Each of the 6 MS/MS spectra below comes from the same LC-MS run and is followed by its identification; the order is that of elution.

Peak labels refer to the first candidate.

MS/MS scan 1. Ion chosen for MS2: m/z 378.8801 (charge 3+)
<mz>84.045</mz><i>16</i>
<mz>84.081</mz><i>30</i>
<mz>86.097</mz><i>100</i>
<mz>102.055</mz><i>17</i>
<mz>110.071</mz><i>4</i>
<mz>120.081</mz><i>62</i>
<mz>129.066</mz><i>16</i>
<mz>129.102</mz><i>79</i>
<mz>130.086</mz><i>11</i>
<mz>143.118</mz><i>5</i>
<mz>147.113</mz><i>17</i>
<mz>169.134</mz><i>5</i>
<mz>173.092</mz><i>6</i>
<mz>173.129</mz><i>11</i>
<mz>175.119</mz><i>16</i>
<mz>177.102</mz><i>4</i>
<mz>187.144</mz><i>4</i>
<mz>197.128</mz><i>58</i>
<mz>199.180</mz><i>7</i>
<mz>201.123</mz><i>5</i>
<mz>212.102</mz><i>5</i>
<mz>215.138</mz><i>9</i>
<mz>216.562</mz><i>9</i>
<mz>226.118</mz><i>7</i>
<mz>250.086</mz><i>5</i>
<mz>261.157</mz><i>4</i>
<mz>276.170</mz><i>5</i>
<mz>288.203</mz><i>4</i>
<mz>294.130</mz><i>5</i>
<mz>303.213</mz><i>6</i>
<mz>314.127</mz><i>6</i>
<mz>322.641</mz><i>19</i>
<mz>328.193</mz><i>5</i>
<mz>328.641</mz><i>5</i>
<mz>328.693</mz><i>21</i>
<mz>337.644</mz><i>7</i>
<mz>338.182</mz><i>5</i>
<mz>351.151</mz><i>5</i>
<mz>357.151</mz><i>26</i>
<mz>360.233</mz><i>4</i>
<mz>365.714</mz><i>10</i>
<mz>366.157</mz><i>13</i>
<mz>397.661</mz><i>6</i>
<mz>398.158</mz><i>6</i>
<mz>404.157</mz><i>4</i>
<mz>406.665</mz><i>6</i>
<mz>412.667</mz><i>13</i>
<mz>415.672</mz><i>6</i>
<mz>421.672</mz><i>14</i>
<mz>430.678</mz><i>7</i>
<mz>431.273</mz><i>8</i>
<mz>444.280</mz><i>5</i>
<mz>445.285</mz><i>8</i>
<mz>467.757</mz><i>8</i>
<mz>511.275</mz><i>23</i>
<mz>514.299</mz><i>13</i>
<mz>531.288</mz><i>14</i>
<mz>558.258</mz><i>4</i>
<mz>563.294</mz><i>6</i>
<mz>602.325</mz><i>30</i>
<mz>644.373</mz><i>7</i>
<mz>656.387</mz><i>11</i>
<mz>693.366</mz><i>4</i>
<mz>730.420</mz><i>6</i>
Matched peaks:
* 86.097 = immonium L/I
* 129.102 = y1-H2O+
* 120.081 = immonium F
* 602.325 = y7+
* 84.081 = immonium K-NH3
* 511.275 = y11++
* 147.113 = y1+
* 130.086 = y1-NH3+
* 173.129 = a2+
* 365.714 = y8++
* 467.757 = y10++
* 730.420 = y8+
* 201.123 = b2+
* 261.157 = y2+
Best hit: ISGFKGGGLGNK
Conf.: 99%
Intensity explained: 46% | Cleavages seen: 6 of 11 | Taxon: Mus musculus

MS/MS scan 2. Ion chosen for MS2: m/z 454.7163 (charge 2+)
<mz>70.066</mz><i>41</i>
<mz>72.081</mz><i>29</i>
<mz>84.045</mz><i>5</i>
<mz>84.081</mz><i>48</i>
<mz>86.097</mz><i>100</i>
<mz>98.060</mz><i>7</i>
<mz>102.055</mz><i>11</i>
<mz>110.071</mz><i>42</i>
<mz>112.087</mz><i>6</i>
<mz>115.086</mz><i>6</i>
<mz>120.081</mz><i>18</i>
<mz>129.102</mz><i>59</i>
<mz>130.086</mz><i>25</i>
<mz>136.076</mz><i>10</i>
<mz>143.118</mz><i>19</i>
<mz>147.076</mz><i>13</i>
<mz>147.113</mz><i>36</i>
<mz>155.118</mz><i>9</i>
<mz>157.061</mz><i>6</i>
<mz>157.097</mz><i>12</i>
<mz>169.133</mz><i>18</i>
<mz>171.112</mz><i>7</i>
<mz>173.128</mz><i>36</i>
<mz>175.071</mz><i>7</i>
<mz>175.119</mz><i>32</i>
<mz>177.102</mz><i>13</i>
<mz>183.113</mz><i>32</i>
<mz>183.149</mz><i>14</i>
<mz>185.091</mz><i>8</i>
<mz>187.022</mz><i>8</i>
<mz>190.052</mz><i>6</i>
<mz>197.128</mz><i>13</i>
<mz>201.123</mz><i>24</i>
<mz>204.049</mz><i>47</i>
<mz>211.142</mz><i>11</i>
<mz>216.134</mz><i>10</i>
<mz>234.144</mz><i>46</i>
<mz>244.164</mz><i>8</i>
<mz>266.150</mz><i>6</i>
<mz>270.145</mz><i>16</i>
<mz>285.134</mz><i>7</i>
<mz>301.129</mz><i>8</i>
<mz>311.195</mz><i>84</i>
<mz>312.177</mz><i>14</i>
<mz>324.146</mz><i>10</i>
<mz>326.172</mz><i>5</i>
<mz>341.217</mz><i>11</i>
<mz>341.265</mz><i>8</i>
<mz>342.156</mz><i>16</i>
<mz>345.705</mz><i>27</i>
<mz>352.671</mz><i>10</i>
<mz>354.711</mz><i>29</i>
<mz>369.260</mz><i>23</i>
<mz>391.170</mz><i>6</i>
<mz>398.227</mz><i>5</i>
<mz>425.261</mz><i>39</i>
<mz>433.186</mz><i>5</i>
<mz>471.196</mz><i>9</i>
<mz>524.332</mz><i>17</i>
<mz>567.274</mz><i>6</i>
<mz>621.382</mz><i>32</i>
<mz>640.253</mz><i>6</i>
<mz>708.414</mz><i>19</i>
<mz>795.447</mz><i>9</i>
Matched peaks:
* 129.102 = y1-H2O+
* 84.081 = immonium K-NH3
* 234.144 = y2+
* 110.071 = immonium H
* 147.113 = y1+
* 130.086 = y1-NH3+
* 120.081 = immonium F
* 342.156 = b3+
* 177.102 = a2+
* 352.671 = y6++
* 324.146 = b3-H2O+
* 216.134 = y2-H2O+
* 567.274 = y5+
Best hit: GFHFADSK
Conf.: 98%
Intensity explained: 27% | Cleavages seen: 4 of 7 | Taxon: Mus musculus
Likely also present: LSSPVLHR, 2+, precursor 454.77. Ions: y1+ 175.119, b2+ 201.123, y2+ 312.177, y3+ 425.261, y4+ 524.332, y5+ 621.382, y6+ 708.414, y7+ 795.447

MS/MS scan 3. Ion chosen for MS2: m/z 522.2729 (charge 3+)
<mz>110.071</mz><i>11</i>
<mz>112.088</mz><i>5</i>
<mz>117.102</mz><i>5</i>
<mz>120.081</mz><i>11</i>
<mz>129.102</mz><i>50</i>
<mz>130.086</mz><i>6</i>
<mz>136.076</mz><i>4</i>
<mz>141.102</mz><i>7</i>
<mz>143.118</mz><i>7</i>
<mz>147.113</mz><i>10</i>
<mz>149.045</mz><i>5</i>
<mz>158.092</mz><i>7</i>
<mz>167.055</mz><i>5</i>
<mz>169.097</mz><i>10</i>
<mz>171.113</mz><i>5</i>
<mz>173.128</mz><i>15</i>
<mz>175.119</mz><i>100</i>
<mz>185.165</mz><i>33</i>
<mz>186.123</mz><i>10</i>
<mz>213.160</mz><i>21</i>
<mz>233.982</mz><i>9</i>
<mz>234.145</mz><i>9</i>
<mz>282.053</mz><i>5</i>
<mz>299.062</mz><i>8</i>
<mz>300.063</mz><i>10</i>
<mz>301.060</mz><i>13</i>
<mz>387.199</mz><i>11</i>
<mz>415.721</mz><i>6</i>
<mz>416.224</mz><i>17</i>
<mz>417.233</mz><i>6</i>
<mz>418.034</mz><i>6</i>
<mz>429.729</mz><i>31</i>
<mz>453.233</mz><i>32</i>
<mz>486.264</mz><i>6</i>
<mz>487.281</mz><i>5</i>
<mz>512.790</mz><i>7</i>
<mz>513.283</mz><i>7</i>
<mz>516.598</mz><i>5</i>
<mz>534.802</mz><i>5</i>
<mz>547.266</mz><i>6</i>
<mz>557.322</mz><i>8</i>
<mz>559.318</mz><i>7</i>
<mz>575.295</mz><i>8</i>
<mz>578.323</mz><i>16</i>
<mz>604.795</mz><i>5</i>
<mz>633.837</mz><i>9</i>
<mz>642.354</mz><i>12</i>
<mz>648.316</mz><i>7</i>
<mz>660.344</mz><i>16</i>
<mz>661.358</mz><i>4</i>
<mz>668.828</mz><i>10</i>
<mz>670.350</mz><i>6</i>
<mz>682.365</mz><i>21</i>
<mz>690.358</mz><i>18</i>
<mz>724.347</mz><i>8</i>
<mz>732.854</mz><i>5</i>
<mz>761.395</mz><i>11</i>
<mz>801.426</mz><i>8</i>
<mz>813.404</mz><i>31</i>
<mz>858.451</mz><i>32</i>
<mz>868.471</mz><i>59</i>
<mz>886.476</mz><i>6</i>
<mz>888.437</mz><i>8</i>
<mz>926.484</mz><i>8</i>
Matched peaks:
* 175.119 = y1+
* 453.233 = b7++
* 416.224 = y4+
* 660.344 = y6+
* 888.437 = b7-NH3+
* 575.295 = b9++
* 158.092 = y1-NH3+
* 648.316 = y11++
* 547.266 = y5+
* 516.598 = precursor-NH3+++
* 112.088 = immonium R-NH3
* 136.076 = immonium Y
Best hit: LRYNRSDIMPSGR
Conf.: 90%
Intensity explained: 25% | Cleavages seen: 5 of 12 | Taxon: Mus musculus

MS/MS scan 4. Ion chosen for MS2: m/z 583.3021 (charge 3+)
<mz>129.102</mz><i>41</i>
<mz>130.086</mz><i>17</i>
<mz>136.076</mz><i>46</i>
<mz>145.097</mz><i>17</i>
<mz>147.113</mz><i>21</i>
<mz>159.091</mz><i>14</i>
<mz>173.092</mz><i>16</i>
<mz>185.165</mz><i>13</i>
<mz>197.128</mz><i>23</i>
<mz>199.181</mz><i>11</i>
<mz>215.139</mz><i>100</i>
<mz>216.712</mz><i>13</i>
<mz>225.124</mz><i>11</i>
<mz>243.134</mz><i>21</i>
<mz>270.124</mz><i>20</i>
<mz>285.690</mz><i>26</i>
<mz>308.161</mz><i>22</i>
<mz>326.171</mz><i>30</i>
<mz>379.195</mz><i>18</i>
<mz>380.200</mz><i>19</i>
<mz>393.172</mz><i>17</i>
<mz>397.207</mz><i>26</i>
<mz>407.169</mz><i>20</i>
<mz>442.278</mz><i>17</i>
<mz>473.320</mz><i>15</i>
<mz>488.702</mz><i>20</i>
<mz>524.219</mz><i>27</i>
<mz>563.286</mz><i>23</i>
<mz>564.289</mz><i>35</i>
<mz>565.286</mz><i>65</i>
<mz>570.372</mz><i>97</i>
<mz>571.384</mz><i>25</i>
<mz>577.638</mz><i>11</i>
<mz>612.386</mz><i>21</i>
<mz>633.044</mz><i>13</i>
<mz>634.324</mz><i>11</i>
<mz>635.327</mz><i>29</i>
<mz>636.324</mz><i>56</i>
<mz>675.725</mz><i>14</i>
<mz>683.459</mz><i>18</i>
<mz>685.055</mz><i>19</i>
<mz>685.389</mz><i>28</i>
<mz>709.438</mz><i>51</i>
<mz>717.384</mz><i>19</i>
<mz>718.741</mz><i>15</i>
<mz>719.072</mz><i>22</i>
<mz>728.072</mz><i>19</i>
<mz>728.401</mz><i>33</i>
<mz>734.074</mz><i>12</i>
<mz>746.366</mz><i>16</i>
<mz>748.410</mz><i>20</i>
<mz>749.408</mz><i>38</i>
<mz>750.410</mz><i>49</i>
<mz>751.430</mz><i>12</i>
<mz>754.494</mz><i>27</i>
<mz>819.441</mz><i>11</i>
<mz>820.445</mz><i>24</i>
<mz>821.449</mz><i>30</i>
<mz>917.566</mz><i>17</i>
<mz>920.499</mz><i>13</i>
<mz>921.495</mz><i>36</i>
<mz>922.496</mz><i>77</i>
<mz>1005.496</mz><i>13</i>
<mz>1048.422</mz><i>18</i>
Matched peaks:
* 570.372 = y5+
* 136.076 = immonium Y
* 129.102 = y1-H2O+
* 754.494 = y7+
* 524.219 = b8-H2O++
* 285.690 = y5++
* 147.113 = y1+
* 407.169 = b6-H2O++
* 488.702 = b7-H2O++
* 717.384 = y12++
* 683.459 = y6+
* 1048.422 = b8-NH3+
* 130.086 = y1-NH3+
* 917.566 = y8+
* 473.320 = y4+
* 159.091 = immonium W
Best hit: QWYESHYALPLGRK
Conf.: 99%
Intensity explained: 26% | Cleavages seen: 7 of 13 | Taxon: Mus musculus

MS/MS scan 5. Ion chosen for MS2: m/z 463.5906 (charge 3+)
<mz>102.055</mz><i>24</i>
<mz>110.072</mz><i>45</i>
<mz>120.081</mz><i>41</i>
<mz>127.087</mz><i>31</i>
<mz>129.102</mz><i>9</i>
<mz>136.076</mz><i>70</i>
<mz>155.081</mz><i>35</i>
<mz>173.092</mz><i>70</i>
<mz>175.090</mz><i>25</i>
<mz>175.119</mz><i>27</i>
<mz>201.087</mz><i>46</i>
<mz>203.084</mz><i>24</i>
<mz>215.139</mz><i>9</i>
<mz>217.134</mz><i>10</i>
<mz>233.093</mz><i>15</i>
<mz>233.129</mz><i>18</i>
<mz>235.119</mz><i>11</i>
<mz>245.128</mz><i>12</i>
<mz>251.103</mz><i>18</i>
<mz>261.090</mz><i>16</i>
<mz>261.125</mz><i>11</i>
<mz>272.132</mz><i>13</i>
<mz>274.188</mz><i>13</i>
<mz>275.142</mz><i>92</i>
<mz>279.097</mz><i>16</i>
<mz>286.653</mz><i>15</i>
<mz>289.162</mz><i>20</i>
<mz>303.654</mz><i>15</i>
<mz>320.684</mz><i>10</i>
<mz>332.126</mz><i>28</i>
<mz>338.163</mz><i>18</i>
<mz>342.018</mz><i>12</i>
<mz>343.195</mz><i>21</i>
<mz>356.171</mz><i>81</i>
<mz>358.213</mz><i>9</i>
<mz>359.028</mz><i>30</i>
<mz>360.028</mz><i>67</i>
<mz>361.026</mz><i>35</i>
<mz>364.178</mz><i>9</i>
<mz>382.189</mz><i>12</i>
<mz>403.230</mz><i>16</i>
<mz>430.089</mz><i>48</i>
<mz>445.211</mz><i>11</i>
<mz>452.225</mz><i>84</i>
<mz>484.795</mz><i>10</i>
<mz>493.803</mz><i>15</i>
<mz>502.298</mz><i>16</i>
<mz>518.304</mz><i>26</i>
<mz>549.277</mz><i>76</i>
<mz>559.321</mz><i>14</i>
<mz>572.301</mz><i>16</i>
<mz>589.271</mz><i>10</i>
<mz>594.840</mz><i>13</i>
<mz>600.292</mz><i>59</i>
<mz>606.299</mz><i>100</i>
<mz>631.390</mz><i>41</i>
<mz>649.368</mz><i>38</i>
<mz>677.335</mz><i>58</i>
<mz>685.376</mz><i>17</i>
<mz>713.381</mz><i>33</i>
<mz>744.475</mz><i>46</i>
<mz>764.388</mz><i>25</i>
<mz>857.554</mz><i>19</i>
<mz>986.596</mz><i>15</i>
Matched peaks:
* 549.277 = b10-NH3++
* 173.092 = a2+
* 201.087 = b2+
* 744.475 = y6+
* 631.390 = y5+
* 332.126 = int(EAM)
* 518.304 = y4+
* 102.055 = immonium E
* 857.554 = y7+
* 986.596 = y8+
* 493.803 = y8++
* 559.321 = y9++
* 594.840 = y10++
* 445.211 = int(AMEI)
* 484.795 = y8-H2O++
* 129.102 = y1-H2O+
Best hit: AEAMEILLSRQK
Conf.: 99%
Intensity explained: 24% | Cleavages seen: 7 of 11 | Taxon: Mus musculus
Likely also present: AFHPFIAGPYNR, 3+, precursor 463.91. Ions: y1+ 175.119, y2+ 289.162, b3+ 356.171, y3+ 452.225, b5+ 600.292, y5+ 606.299, y6+ 677.335, b6+ 713.381

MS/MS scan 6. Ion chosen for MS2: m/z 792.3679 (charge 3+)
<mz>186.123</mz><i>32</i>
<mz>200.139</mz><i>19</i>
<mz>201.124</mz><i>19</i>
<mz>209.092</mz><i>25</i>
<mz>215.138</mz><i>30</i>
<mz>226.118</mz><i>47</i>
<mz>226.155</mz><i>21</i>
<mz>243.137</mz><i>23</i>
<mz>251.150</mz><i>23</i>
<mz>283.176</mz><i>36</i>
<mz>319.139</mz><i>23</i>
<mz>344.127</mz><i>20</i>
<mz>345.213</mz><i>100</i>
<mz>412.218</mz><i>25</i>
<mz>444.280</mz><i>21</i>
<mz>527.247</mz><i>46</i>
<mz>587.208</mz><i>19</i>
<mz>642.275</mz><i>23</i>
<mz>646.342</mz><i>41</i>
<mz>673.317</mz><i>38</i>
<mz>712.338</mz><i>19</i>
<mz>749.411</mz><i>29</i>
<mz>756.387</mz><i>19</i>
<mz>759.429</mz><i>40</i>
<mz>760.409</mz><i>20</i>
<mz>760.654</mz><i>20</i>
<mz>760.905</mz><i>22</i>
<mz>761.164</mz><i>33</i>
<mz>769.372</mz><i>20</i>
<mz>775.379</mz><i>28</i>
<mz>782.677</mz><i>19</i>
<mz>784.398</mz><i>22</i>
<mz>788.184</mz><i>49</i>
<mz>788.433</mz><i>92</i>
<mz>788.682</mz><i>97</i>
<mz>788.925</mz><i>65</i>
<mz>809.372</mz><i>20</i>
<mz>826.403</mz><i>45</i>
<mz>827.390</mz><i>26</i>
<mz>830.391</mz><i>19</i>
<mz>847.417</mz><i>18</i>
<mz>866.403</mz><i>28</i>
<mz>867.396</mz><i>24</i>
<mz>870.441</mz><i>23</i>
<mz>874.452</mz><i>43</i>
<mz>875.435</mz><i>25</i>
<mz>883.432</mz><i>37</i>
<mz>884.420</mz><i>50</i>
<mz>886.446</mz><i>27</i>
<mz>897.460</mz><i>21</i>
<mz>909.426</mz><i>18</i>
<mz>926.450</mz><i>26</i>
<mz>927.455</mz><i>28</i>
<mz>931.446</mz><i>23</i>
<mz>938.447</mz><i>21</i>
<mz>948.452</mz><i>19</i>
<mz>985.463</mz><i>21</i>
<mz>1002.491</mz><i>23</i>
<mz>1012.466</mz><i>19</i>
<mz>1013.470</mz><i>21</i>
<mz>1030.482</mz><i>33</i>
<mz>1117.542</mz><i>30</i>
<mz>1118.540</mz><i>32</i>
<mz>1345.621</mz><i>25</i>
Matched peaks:
* 345.213 = y3+
* 874.452 = y8+
* 646.342 = y6+
* 759.429 = y7+
* 673.317 = y12++
* 883.432 = b9-H2O+
* 1030.482 = b10+
* 1118.540 = y10+ M+1
* 215.138 = a2+
* 1117.542 = y10+
* 1345.621 = y12+
* 243.137 = b2+
* 1002.491 = y9+
* 444.280 = y4+
* 1013.470 = b10-H2O+ M+1
* 344.127 = int(PMD)
* 1012.466 = b10-H2O+
Best hit: LESGLTNGEEPMDQDLSDVPTK
Conf.: 90%
Intensity explained: 29% | Cleavages seen: 9 of 21 | Taxon: Mus musculus

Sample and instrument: Sample species: Mus musculus. The sample: strain: NRAS-mutated mouse melanoma cells; material: cultured melanoma cells; medium: HAM F-12 with 10% fetal bovine serum; extract: anti-ARAF immunoprecipitation, on-bead tryptic digest. Enzymatic digestion was performed using trypsin. Spectra were recorded on Q Exactive HF-X using HCD fragmentation.